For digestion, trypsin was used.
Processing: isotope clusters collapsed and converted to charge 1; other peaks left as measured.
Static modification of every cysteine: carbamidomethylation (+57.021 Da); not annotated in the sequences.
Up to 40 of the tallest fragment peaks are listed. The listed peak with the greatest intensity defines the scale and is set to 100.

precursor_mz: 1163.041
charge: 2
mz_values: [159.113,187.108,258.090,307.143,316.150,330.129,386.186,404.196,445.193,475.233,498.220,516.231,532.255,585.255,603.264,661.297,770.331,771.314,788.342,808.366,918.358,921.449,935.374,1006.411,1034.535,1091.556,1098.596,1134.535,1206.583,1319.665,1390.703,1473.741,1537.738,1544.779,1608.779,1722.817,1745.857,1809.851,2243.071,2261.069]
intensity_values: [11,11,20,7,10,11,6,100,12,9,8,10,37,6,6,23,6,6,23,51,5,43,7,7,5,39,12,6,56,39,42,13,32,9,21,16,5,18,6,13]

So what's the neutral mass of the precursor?
The neutral mass is 2324.067 Da, from (m/z − 1.00728) × 2.

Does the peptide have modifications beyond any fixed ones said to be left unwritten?
Yes. To report: oxidation on M9.

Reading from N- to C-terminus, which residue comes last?
That is lysine (K).

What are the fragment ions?
307.143 -> y2 +CK | 404.196 -> y3 +P | 475.233 -> y4 +A | 532.255 -> y5 +G | 661.297 -> y6 +E | 808.366 -> y7 +F | 921.449 -> y8 +I | 1034.535 -> y9 +I | 1091.556 -> y10 +G | 1206.583 -> y11 +D | 1319.665 -> y12 +L | 1390.703 -> y13 +A | 1537.738 -> y14 +M(+15.99) | 1608.779 -> y15 +A | 1722.817 -> y16 +N | 1809.851 -> y17 +S | 187.108 -> b2 +SV | 316.150 -> b3 +E | 445.193 -> b4 +E | 516.231 -> b5 +A | 603.264 -> b6 +S | 788.342 -> b8 +NA | 935.374 -> b9 +M(+15.99) | 1006.411 -> b10 +A | 386.186 -> y3-H2O | 1473.741 -> y14-CH4SO | 1544.779 -> y15-CH4SO | 1745.857 -> y17-CH4SO | 498.220 -> b5-H2O | 585.255 -> b6-H2O | 770.331 -> b8-H2O | 771.314 -> b8-NH3 | 918.358 -> b9-NH3 | 159.113 -> a2 | 258.090 -> internal-PC | 330.129 -> internal-EEA

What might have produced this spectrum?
{"SVEEASNAM(+15.99)ALDGIIFEGAPCK": "near certain"}

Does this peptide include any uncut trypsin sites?
Missed cleavages: none.

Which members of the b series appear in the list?
b2, b3, b4, b5, b6, b8, b9 and b10.

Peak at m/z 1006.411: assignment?
At m/z 1006.411 the ion is b10, which denotes the first 10 residues (SVEEASNAMA), charge 1+.